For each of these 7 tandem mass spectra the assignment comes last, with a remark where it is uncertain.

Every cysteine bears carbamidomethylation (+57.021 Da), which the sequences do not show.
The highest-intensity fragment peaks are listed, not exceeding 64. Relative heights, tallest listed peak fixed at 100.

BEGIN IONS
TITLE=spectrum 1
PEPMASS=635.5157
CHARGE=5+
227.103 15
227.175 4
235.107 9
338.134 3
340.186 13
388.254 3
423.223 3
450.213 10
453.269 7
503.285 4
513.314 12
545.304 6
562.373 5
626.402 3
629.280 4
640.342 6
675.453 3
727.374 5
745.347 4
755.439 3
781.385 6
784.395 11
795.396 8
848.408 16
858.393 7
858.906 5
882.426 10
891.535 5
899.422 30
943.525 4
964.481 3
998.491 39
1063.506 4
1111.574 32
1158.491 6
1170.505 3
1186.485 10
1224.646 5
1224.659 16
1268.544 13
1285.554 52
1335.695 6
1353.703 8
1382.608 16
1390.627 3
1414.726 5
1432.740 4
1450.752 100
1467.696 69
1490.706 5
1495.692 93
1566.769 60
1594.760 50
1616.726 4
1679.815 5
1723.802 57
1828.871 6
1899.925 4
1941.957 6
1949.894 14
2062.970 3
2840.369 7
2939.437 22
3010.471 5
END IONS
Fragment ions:
ion	m/z
internal-EP	227.103
internal-IL	227.175
b(2)	235.107
internal-PEI	340.186
y(3)	388.254
y(8)(2+)	450.213
internal-PEIL	453.269
y(4)	503.285
y(5)	640.342
y(6)	727.374
y(7)	784.395
y(8)	899.422
y(9)	998.491
y(10)	1111.574
a(10)	1158.491
b(10)	1186.485
y(11)	1224.659
b(11)	1285.554
y(12)-H2O	1335.695
y(12)	1353.703
b(12)	1382.608
y(13)-H2O	1432.740
y(13)	1450.752
a(13)	1467.696
b(13)	1495.692
a(14)	1566.769
b(14)	1594.760
b(15)	1723.802
b(17)	1949.894
b(18)	2062.970
y(25)	2840.369
y(26)	2939.437
y(27)	3010.471
Sequences that fit: {"YAVICQENGLVPIVEPEILVDGSHDIQK plus a calcium ion in place of two protons (+37.947 Da), site not determined": "high"}

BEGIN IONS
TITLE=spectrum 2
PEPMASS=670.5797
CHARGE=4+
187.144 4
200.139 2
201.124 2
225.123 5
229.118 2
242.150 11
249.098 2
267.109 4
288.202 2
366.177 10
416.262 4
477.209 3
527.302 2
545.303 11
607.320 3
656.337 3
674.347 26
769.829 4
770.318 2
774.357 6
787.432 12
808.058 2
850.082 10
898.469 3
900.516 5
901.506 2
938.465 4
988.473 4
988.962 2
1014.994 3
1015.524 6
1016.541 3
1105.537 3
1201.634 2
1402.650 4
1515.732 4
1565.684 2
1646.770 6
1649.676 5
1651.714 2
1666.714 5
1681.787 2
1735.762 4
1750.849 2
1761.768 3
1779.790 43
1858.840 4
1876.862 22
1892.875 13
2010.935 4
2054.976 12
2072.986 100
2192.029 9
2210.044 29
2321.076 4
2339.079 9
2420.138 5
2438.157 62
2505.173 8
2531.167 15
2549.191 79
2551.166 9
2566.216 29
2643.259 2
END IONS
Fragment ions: no assignments
Sequences that fit: unidentified

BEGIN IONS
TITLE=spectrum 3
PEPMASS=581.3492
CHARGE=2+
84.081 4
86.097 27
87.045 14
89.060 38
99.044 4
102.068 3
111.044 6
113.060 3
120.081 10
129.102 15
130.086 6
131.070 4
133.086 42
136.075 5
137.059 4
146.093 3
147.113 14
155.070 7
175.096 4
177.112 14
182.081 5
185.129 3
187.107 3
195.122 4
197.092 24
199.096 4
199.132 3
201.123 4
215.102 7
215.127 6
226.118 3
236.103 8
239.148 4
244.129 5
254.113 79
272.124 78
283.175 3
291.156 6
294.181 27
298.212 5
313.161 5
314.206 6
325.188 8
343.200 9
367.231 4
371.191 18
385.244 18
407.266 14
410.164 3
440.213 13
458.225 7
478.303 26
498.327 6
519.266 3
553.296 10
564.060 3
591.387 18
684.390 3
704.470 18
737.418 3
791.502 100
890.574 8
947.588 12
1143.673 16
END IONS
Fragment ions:
ion	m/z
imm(K-NH3)	84.081
imm(L/I)	86.097
imm(F)	120.081
y(1)-H2O	129.102
y(1)-NH3	130.086
y(1)	147.113
internal-LA	185.129
a(2)	187.107
b(2)-H2O	197.092
internal-SL	201.123
b(2)	215.102
a(3)	244.129
b(3)-H2O	254.113
b(3)	272.124
y(2)	294.181
internal-LLA	298.212
internal-SLL	314.206
a(4)	343.200
b(4)	371.191
internal-SLLA	385.244
y(3)	407.266
b(5)-H2O	440.213
b(5)	458.225
y(4)	478.303
b(6)-H2O	553.296
y(5)	591.387
b(7)	684.390
y(6)	704.470
b(8)-H2O	737.418
y(7)	791.502
y(8)	890.574
y(9)	947.588
Sequences that fit: {"[Formyl]-VSGVSLLALFK": "high"}
Precursor error: +2.9 ppm | Intensity explained: 71% | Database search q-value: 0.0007

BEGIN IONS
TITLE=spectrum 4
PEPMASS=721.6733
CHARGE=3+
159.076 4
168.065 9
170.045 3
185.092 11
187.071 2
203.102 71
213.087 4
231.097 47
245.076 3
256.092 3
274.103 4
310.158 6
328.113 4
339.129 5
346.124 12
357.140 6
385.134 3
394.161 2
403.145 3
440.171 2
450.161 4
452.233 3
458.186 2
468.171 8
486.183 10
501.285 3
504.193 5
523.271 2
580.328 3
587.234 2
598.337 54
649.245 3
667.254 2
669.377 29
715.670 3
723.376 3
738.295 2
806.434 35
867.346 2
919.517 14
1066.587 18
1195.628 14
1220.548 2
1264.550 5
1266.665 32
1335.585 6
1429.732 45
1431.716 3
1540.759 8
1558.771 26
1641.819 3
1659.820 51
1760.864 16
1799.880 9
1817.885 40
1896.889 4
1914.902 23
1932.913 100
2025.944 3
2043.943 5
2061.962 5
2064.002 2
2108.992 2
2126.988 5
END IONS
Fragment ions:
ion	m/z
internal-GT	159.076
a(2)	203.102
b(2)-H2O	213.087
b(2)	231.097
internal-ED	245.076
internal-DGT-H2O	256.092
internal-DGT	274.103
b(3)-H2O	328.113
b(3)	346.124
b(4)-H2O	385.134
internal-TEY	394.161
b(4)	403.145
internal-PK[Biotin]	452.233
b(5)-H2O	486.183
y(2)	501.285
b(5)	504.193
internal-APK[Biotin]	523.271
y(3)-H2O	580.328
b(6)-H2O	587.234
y(3)	598.337
y(4)	669.377
parent-H2O(3+)	715.670
y(5)	806.434
y(6)	919.517
y(7)	1066.587
y(8)	1195.628
y(9)	1266.665
y(10)	1429.732
y(11)-H2O	1540.759
y(11)	1558.771
y(12)-H2O	1641.819
y(12)	1659.820
y(13)	1760.864
y(14)-H2O	1799.880
y(14)	1817.885
y(15)-H2O	1914.902
y(15)	1932.913
y(16)-H2O	2043.943
y(16)	2061.962
Sequences that fit: {"TEDGTTEYAEFLHAPK[Biotin]K": "high"}
Precursor error: -0.4 ppm | Intensity explained: 87% | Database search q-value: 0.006

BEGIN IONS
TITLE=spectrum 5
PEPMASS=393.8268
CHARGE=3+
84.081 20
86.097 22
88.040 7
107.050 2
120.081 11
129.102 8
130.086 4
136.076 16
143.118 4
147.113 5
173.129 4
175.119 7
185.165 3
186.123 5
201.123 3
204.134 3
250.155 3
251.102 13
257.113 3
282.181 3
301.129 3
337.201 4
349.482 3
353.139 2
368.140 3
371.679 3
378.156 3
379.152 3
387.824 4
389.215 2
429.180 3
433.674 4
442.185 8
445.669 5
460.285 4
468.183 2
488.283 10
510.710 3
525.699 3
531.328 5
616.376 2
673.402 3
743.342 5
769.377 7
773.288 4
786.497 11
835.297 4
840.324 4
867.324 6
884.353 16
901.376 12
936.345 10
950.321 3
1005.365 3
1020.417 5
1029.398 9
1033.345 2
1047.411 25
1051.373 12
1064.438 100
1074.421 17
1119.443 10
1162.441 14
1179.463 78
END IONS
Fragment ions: no assignments
Sequences that fit: no confident match

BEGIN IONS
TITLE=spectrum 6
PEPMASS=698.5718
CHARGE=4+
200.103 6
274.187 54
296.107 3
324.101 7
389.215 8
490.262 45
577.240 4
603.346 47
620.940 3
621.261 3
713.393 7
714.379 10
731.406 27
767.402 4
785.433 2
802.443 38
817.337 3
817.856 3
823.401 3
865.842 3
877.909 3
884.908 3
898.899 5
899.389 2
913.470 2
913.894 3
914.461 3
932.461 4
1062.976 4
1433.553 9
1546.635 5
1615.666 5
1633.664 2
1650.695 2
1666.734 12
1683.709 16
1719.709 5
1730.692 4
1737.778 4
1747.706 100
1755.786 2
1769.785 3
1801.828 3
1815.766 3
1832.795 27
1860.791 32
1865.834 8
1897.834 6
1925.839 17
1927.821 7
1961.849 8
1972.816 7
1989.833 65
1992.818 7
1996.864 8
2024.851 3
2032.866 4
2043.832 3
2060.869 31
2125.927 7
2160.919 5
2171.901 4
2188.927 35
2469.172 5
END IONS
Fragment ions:
ion	m/z
internal-AQ	200.103
y(2)	274.187
a(2)	296.107
b(2)	324.101
y(3)	389.215
y(4)	490.262
y(5)	603.346
y(6)-H2O	713.393
y(6)-NH3	714.379
y(6)	731.406
y(7)	802.443
y(8)-H2O	913.470
y(8)-NH3	914.461
b(11)	1433.553
b(12)	1546.635
b(13)-H2O	1615.666
b(13)	1633.664
b(14)-CH4SO	1683.709
a(14)	1719.709
b(14)-NH3	1730.692
b(14)	1747.706
a(15)	1832.795
b(15)	1860.791
b(16)-CH4SO	1925.839
a(16)	1961.849
b(16)-NH3	1972.816
b(16)	1989.833
b(17)-CH4SO	1996.864
a(17)	2032.866
b(17)-NH3	2043.832
b(17)	2060.869
b(18)-NH3	2171.901
b(18)	2188.927
Sequences that fit: {"YCGQLQM[Oxidation]IQEQISNLEAQITDVR with a calcium ion in place of two protons (+37.947 Da) (unlocalised)": "high"}

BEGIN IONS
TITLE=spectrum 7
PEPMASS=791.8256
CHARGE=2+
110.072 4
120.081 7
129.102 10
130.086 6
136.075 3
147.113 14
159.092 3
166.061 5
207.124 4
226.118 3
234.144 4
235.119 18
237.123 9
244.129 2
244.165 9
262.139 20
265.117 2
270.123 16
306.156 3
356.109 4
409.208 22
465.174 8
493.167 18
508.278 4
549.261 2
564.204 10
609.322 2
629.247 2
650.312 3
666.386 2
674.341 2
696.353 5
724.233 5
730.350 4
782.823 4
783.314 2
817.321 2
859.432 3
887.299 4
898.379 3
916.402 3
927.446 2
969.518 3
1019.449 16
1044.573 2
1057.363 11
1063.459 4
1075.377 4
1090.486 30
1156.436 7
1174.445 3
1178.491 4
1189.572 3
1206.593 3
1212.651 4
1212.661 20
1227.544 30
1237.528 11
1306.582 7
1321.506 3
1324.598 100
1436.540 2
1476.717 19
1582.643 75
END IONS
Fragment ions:
ion	m/z
imm(H)	110.072
imm(F)	120.081
y(1)-H2O	129.102
y(1)-NH3	130.086
imm(Y)	136.075
y(1)	147.113
internal-PH-CO	207.124
internal-PH	235.119
y(2)-H2O	244.129
y(2)	262.139
internal-PHA	306.156
b(3)	356.109
y(3)	409.208
a(4)	465.174
b(4)	493.167
y(4)	508.278
b(5)	564.204
y(5)	609.322
internal-PHACY	629.247
y(6)	696.353
b(6)	724.233
parent-H2O(2+)	782.823
parent-NH3(2+)	783.314
b(7)	887.299
y(8)	1019.449
b(9)-H2O	1057.363
b(9)	1075.377
y(9)	1090.486
b(10)-H2O	1156.436
b(10)	1174.445
y(10)	1227.544
y(11)-H2O	1306.582
b(11)	1321.506
y(11)	1324.598
b(12)	1436.540
parent	1582.643
Sequences that fit: {"[Formyl]-DDPHACYSTVFDK": "high"}
Precursor error: -2.5 ppm | Intensity explained: 76% | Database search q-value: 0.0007

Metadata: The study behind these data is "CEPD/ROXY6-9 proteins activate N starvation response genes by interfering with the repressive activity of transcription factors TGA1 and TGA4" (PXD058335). Origin (species): Arabidopsis thaliana. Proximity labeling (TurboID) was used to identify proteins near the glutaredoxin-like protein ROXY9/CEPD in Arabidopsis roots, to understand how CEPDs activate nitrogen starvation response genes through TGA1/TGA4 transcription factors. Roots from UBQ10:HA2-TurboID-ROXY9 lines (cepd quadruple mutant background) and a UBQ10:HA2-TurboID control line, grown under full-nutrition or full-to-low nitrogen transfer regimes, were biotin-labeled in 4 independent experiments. The digest was prepared with trypsin. Data were collected on Q Exactive HF. The software merged each recognised isotope cluster into one peak at charge 1.